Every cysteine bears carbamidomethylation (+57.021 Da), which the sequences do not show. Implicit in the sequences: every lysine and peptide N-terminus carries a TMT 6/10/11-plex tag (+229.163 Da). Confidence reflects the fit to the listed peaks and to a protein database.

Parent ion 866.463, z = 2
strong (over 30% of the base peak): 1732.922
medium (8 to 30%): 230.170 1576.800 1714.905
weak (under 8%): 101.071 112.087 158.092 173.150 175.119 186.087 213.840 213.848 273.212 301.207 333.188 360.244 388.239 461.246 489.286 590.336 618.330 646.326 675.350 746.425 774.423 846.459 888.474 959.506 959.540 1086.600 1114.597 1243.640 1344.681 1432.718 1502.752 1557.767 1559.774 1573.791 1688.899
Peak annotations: 175.119: y1, 333.188: y3, 461.246: y4, 646.326: y6, 1114.597: y11, 1243.640: y12, 1344.681: y13, 301.207: b1, 388.239: b2, 489.286: b3, 618.330: b4, 675.350: b5, 774.423: b6, 1086.600: b9, 158.092: y1-NH3, 273.212: a1, 360.244: a2, 590.336: a4, 746.425: a6, 101.071: Imm-Q, 112.087: Imm-R-NH3, 230.170: whole tag
Interpretation: ASTEGVAIQGQQGTR [very strong]
Modifications: only the fixed ones; Calculated mass: 1730.9114 Da; Cleavages seen: 10 of 14; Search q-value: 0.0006; Source protein: Nuclear pore complex protein Nup205 (NUP205, Q92621); Position in protein: 70-84; Measured neutral mass: 1730.911 Da

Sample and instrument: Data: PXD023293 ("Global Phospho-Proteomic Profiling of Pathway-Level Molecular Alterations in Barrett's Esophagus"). Derived from Homo sapiens. The sample: material: esophageal biopsy; multiplexed: Barrett's esophagus, paired adjacent normal and non-Barrett's control biopsies. The digest was prepared with trypsin. The experiment used Q Exactive HF-X as its mass spectrometer. Note that fragments of known charge are reported as if singly charged.